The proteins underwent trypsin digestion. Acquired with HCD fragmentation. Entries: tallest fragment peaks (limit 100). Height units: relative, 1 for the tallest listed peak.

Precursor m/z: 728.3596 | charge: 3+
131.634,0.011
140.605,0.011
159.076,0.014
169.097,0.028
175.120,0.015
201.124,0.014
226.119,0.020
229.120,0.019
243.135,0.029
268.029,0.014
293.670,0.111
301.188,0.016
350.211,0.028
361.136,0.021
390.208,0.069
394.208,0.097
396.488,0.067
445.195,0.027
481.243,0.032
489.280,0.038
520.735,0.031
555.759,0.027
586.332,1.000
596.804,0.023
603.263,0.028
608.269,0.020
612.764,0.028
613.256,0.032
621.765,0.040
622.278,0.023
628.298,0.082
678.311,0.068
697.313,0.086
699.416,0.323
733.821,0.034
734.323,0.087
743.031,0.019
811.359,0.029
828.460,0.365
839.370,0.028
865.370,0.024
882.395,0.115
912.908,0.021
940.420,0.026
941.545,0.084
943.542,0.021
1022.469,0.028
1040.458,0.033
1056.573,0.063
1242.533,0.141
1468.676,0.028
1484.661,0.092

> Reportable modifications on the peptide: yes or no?
None to report.

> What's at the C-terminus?
R = arginine.

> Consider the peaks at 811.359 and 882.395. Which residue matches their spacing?
Taking the difference yields 71.036, in agreement with alanine (A), residue mass 71.037.

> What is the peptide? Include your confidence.
PAPQSSENAGTSDLELPVSQR - 99%

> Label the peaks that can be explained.
| m/z | ion |
|---|---|
| 175.12 | y1 |
| 390.21 | y3 |
| 489.28 | y4 |
| 586.33 | y5 |
| 293.67 | y5^2 |
| 699.42 | y6 |
| 350.21 | y6^2 |
| 828.46 | y7 |
| 941.55 | y8 |
| 1056.57 | y9 |
| 169.10 | b2 |
| 394.21 | b4 |
| 481.24 | b5 |
| 697.31 | b7 |
| 811.36 | b8 |
| 882.40 | b9 |
| 1040.46 | b11 |
| 1242.53 | b13 |
| 1484.66 | b15 |
| 865.37 | b9-NH3 |
| 1022.47 | b11-H2O |
| 159.08 | internal GT |
| 201.12 | internal DL-CO |
| 226.12 | internal PQ |
| 229.12 | internal DL |
| 243.14 | internal LE |
| 361.14 | internal GTSD |
| 445.20 | internal SDLE |